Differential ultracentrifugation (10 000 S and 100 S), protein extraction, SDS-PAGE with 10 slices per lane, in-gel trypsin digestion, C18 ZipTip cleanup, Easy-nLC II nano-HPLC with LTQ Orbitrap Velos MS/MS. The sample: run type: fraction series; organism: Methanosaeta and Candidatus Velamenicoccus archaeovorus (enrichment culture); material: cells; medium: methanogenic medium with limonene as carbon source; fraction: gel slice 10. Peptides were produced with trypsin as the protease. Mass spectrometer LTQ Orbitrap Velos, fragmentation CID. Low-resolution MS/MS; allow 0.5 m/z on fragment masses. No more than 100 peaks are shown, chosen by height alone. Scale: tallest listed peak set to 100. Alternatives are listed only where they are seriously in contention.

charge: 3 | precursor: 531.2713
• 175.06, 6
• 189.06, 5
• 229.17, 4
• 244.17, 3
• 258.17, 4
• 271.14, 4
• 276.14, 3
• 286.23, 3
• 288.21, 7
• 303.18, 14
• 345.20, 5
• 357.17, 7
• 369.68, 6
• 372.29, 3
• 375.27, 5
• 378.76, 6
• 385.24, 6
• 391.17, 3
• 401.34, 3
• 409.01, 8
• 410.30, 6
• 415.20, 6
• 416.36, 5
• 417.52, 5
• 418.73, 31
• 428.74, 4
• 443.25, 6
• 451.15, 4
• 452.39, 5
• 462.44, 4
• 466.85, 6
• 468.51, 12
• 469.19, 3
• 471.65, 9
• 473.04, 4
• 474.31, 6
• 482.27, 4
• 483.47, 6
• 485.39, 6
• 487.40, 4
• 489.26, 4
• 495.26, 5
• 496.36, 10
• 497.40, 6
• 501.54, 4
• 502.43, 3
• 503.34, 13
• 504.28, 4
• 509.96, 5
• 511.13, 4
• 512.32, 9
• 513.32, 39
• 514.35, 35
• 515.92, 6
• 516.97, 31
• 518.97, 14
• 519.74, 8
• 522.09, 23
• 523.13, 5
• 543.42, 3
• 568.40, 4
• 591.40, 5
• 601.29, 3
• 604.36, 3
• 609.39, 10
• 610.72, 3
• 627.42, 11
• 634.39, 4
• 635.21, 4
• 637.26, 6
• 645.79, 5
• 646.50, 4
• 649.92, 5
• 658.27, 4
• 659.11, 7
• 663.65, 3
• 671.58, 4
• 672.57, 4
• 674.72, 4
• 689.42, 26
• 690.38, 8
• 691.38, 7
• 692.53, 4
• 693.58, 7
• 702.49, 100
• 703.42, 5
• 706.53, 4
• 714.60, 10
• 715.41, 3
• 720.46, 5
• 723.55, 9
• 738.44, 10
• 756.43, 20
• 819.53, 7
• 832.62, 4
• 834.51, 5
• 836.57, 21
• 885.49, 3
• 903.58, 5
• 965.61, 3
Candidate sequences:
1) STPVELEFWQVEK - 99%
Modified residues: none
Calculated monoisotopic mass: 1590.7930 Da
Precursor error: -0.6 ppm
Neutral mass: 1590.792 Da
Order not fixed by the main ion series: S1-T2, E5-L6
Identified fragments: 276.14 is y2, 375.27 is y3, 503.34 is y4, 689.42 is y5, 836.57 is y6, 418.73 is y6++, 965.61 is y7, 702.49 is y11++, 189.06 is b2, 286.23 is b3, 385.24 is b4, 627.42 is b6, 756.43 is b7, 903.58 is b8, 723.55 is b12++, 485.39 is y4-H2O, 496.36 is b5-H2O, 738.44 is b7-H2O, 714.60 is b12-H2O++, 609.39 is b10++ or b6-H2O, 504.28 is y4 isotope, 690.38 is y5 isotope